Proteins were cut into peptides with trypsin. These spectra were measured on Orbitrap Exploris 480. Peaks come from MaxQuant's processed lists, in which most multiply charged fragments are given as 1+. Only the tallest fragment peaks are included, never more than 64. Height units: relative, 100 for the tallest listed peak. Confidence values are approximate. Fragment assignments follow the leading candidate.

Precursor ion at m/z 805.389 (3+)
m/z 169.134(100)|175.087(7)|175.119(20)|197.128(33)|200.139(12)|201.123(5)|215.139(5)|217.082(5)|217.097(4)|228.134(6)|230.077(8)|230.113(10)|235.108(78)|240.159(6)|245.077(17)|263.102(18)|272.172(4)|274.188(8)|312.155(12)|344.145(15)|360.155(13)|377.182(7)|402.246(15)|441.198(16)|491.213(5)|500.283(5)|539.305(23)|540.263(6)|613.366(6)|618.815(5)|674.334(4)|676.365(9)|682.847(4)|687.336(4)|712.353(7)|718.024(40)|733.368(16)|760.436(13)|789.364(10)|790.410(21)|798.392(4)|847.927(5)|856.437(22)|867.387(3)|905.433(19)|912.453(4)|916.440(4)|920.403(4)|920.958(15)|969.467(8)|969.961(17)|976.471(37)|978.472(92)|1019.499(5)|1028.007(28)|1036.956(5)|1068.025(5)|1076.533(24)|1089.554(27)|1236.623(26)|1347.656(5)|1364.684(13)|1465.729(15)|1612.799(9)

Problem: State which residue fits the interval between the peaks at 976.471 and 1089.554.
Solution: The observed gap, 113.083, agrees with the residue mass of leucine or isoleucine (L/I), 113.084.

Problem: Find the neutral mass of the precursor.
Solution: The m/z less the proton mass (1.00728), all multiplied by 3, is 2413.145 Da.

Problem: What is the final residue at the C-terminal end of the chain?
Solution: Arginine [R].

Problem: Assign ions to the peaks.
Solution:
internal-PV-CO	169.134
y1	175.119
internal-PV	197.128
internal-QV-CO	200.139
internal-N[Deamidated]E-CO	217.082
internal-QV	228.134
internal-DN	230.077
internal-TQ	230.113
a2	235.108
internal-N[Deamidated]E	245.077
b2	263.102
y2	274.188
internal-PVN[Deamidated]	312.155
internal-VN[Deamidated]E	344.145
b3	360.155
internal-FTQ	377.182
y3	402.246
internal-PVN[Deamidated]E	441.198
internal-N[Deamidated]EVF	491.213
y4	539.305
internal-PVN[Deamidated]EV	540.263
y10++	618.815
y11-NH3++	674.334
y5	676.365
y11++	682.847
internal-PVN[Deamidated]EVF	687.336
y18+++	718.024
y12++	733.368
y6	790.410
y13-NH3++	798.392
y14-NH3++	847.927
y14++	856.437
y7	905.433
y15-NH3++	912.453
y15++	920.958
y16-H2O++	969.467
y16-NH3++	969.961
y8	976.471
y16++	978.472
y17-NH3++	1019.499
y17++	1028.007
y18-NH3++	1068.025
y18++	1076.533
y9	1089.554
y10	1236.623
y11-NH3	1347.656
y11	1364.684
y12	1465.729
y13	1612.799

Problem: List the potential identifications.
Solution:
#1 DFPVN[Deamidated]EVFTQFLADNHHQVR [very high]